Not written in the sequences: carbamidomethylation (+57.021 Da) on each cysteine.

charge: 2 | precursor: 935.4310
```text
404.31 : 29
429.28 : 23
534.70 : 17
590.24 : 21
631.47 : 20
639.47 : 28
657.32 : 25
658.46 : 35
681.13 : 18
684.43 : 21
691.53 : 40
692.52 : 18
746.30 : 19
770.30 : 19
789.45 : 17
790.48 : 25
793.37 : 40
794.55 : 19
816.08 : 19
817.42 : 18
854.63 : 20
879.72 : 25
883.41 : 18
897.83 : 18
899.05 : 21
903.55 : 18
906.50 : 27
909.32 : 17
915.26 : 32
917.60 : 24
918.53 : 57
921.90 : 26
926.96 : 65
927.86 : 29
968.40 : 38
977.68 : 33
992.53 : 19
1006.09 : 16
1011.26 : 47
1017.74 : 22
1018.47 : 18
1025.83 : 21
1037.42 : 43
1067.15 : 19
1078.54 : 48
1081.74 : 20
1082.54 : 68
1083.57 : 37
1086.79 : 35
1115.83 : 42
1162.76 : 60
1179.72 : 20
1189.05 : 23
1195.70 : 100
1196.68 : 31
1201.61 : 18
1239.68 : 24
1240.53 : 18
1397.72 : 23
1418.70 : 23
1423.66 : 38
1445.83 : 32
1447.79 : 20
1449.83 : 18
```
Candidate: EMSVDILNNYTDAGAEK
Conf.: firm
Molecular formula: C78H124N20O31S | Theoretical neutral mass: 1868.8462 Da | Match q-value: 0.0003 | Organism: Eubacterium limosum | Residues whose order the peaks leave open: E1-V4, D5-I6, D12-A13, G14-K17
What each peak is: 404.31 (y4) | 429.28 (b4-H2O) | 590.24 (y6) | 657.32 (b6-H2O) | 691.53 (y7) | 692.52 (y7 M+1) | 770.30 (b7-H2O) | 854.63 (y8) | 968.40 (y9) | 1082.54 (y10) | 1083.57 (y10 M+1) | 1179.72 (b10) | 1195.70 (y11) | 1196.68 (y11 M+1) | 1423.66 (y13) | 1449.83 (b13-NH3)

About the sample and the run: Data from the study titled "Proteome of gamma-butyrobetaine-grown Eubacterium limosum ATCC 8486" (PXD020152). The sample is from Eubacterium limosum. The sample: strain: ATCC 8486; genome: CP019962.1; material: cells; treatment: gamma-butyrobetaine as growth substrate; dose: 50 mM; medium: defined anaerobic low salt medium. Enzyme used for proteolysis: trypsin. Run on Orbitrap Fusion. The fragment scans are low resolution (about ±0.5 m/z).